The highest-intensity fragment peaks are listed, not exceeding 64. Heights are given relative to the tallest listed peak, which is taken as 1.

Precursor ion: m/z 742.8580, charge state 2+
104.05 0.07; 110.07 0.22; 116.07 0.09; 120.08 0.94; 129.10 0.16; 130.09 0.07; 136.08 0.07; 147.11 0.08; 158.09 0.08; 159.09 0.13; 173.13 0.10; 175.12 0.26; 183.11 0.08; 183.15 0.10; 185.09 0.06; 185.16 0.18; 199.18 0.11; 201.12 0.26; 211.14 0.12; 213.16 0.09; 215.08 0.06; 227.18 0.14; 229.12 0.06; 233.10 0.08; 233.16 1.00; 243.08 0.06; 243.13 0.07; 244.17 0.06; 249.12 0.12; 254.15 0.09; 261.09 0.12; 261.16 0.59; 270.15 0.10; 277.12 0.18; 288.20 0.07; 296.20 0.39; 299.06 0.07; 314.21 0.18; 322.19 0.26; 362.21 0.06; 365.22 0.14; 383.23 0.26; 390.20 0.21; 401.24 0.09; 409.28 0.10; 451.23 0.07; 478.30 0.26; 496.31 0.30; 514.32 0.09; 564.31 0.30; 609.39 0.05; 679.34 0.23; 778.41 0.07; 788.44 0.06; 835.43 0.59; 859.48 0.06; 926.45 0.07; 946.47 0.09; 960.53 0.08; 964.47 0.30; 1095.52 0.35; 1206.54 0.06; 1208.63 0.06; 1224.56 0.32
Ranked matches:
1) LFEMEGVDLEFR | near certain, 99%
Molecular formula: C67H101N15O21S | Monoisotopic mass: 1483.7017 Da | Matched intensity: 61% | Bond coverage: 10 of 11 | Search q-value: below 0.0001 | Observed mass: 1483.701 Da | Residues the ladder does not order: L1-F2
Labelled peaks: {"233.16": "a2", "120.08": "immonium F", "261.16": "b2", "835.43": "y7", "1095.52": "y9", "1224.56": "y10", "564.31": "y4", "964.47": "y8", "175.12": "y1", "201.12": "DL-28 internal", "322.19": "y2", "679.34": "y5", "390.20": "b3", "277.12": "FE internal", "249.12": "FE-28 internal", "261.09": "EM internal", "946.47": "y8-18", "233.10": "EM-28 internal", "158.09": "y1-17", "104.05": "immonium M", "778.41": "y6", "243.13": "LE internal", "451.23": "y3", "1206.54": "y10-18", "243.08": "EM-18 internal", "362.21": "a3", "229.12": "DL internal"}

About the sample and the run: Cleaved with trypsin. These spectra were measured on Q Exactive.